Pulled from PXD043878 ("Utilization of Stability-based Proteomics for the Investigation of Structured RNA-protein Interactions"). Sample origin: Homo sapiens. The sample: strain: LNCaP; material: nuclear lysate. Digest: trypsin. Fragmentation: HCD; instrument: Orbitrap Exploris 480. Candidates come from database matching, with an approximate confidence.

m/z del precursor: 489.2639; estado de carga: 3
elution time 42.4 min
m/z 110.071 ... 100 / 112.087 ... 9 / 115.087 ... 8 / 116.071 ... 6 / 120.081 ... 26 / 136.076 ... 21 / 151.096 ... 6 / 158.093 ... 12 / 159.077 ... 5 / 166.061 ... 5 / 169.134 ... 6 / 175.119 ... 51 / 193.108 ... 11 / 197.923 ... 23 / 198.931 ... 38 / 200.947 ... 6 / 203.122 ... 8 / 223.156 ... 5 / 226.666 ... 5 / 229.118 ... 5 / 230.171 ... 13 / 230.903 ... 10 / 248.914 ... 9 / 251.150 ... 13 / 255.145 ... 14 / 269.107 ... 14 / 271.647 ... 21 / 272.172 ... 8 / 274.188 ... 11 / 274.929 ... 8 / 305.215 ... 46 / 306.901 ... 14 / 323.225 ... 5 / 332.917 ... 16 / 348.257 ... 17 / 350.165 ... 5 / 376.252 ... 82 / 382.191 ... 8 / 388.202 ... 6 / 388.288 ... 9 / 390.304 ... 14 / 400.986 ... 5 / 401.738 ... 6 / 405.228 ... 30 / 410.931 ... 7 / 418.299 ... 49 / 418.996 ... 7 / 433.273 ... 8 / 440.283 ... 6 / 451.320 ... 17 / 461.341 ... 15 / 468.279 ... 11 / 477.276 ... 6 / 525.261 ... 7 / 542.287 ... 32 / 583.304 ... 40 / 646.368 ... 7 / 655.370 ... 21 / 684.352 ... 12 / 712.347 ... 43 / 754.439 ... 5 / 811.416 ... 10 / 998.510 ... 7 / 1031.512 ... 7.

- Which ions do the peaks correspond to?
  175.119 y1 +R; 274.188 y2 +V; 405.228 y3 +M; 542.287 y4 +H; 271.647 y4^2+; 655.370 y5 +L; 754.439 y6 +V; 998.510 y8 +DE; 468.279 b1 +[+304.2071]-Y; 583.304 b2 +D; 712.347 b3 +E; 811.416 b4 +V; 158.093 y1-NH3; 388.202 y3-NH3; 525.261 y4-NH3; 440.283 a1; 684.352 a3; 223.156 int(LH-CO); 229.118 int(EV); 251.150 int(LH); 269.107 int(HM); 382.191 int(LHM); 110.071 immonium H; 112.087 immonium R-NH3; 136.076 immonium Y; 305.215 intact tag

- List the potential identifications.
  [+304.2071]-YDEVLHMVR - secure, 99%

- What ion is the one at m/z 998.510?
  m/z 998.510 corresponds to y8, i.e. the last 8 residues (DEVLHMVR), charge 1+.

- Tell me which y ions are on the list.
  y1, y2, y3, y4, y5, y6 and y8.

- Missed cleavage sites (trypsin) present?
  None were missed.

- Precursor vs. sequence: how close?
  Compared with the calculated m/z (489.2646), the error amounts to -1.4 ppm.